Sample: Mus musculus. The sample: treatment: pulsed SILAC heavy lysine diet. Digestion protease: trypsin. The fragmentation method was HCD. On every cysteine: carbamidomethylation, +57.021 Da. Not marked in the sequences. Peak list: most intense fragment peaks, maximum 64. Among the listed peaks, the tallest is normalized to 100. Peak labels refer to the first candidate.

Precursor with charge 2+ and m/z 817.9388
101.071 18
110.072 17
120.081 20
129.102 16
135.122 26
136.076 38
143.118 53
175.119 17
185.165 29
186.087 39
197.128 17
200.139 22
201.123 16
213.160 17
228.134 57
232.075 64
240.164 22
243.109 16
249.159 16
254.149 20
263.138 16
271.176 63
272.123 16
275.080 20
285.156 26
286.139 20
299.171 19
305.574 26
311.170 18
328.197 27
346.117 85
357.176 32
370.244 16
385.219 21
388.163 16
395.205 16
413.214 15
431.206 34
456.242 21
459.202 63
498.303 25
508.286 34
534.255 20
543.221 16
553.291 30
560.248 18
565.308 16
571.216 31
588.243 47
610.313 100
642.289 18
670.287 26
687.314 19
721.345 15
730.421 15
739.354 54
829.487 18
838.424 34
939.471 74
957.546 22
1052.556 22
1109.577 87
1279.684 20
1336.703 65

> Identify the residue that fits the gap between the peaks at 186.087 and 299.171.
The distance between the peaks is 113.084, which fits the residue mass of leucine or isoleucine (L/I), 113.084.

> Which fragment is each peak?
y2 +SK[Label:13C(6)] at 240.164, y4 +SE at 456.242, y5 +P at 553.291, y6 +G at 610.313, y7 +E at 739.354, y8 +V at 838.424, y9 +T at 939.471, y10 +I at 1052.556, y11 +G at 1109.577, y13 +GL at 1279.684, y14 +G at 1336.703, b3 +GAG at 186.087, b4 +I at 299.171, b6 +GG at 413.214, y1-18 at 135.122, y7-18 at 721.345, b6-18 at 395.205, b7-18 at 508.286, b8-18 at 565.308, a2 at 101.071, a4 at 271.176, a6 at 385.219, int. GIG at 228.134, int. GIGG at 285.156, int. VEG at 286.139

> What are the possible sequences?
#1 GAGIGGLGITVEGPSESK[Label:13C(6)]: very strong

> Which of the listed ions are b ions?
b3, b4 and b6.

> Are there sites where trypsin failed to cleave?
Zero missed sites.

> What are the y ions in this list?
y2, y4, y5, y6, y7, y8, y9, y10, y11, y13 and y14.

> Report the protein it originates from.
Filamin-B (Flnb, Q80X90), residues 1355 to 1372.